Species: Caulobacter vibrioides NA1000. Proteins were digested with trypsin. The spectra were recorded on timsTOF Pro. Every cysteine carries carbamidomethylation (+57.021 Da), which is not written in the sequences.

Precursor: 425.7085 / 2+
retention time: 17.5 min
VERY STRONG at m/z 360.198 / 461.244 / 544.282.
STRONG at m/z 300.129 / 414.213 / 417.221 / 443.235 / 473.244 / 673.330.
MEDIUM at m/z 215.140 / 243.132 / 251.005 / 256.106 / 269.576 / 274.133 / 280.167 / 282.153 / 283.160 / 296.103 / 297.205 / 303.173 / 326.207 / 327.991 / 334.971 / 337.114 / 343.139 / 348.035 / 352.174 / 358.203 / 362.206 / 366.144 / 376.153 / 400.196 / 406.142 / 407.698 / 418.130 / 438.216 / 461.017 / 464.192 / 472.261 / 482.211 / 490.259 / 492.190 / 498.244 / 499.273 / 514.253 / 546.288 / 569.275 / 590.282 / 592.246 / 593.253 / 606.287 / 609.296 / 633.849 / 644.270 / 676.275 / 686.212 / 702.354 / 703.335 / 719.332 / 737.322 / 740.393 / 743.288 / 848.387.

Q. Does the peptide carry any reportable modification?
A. Yes. Mods: oxidation on M3.

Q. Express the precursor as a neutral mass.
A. 849.402 Da [(m/z − 1.00728) × 2].

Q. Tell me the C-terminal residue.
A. Arginine, symbol R.

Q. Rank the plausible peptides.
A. LEM(ox)TGGAR (99%)

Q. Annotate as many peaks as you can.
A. 215.140: a2+, 243.132: b2+, 303.173: y3+, 360.198: y4+, 443.235: y5-H2O+, 461.244: y5+, 544.282: y6-CH4SO+, 737.322: y7+